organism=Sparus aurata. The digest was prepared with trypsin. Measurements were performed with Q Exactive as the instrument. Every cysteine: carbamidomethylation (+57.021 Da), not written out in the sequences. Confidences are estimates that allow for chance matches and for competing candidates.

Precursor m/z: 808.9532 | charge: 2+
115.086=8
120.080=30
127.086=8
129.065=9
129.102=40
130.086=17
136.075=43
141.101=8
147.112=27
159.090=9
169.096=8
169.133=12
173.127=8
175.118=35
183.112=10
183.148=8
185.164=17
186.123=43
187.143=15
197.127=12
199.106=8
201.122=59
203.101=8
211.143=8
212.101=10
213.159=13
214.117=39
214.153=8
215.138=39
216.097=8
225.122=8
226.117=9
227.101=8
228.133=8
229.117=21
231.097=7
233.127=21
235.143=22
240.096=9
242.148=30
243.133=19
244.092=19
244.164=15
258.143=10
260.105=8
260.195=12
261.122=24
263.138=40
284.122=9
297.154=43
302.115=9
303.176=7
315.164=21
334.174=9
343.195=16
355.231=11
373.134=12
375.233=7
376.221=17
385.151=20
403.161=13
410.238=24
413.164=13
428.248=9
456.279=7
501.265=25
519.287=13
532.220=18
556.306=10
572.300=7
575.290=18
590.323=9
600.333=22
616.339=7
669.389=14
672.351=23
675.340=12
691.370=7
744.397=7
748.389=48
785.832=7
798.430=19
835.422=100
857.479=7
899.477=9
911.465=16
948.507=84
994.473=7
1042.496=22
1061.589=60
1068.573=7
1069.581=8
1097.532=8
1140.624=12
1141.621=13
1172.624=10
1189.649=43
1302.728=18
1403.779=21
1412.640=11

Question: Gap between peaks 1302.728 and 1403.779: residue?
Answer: Gap 101.051: threonine (T), residue mass 101.048.

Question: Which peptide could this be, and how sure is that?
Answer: NVTLQLLSGTAGSSLR
Certainty: confident, 99%
Other candidates: -

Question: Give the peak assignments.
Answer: 175.118 (y1+) | 186.123 (a2+) | 214.117 (b2+) | 216.097 (internal-AGS) | 258.143 (internal-LSG) | 297.154 (b3-H2O+) | 315.164 (b3+) | 343.195 (internal-TLQ) | 355.231 (internal-LQL) | 375.233 (y3+) | 410.238 (b4-H2O+) | 428.248 (b4+) | 456.279 (internal-TLQL) | 519.287 (y5+) | 556.306 (b5+) | 590.323 (y6+) | 669.389 (b6+) | 691.370 (y7+) | 748.389 (y8+) | 835.422 (y9+) | 948.507 (y10+) | 1061.589 (y11+) | 1172.624 (y12-NH3+) | 1189.649 (y12+) | 1302.728 (y13+) | 1403.779 (y14+)

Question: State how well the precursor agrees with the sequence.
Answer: The m/z calculates to 808.9519, so the error is +1.6 ppm.

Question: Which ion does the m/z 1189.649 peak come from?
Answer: m/z: 1189.649 | Ion: y12+ | Description: the last 12 residues (QLLSGTAGSSLR), charge 1+

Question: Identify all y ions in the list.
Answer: y1, y3, y5, y6, y7, y8, y9, y10, y11, y12, y13 and y14.

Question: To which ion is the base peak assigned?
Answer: It is y9+ at m/z 835.422: the last 9 residues (SGTAGSSLR), charge 1+.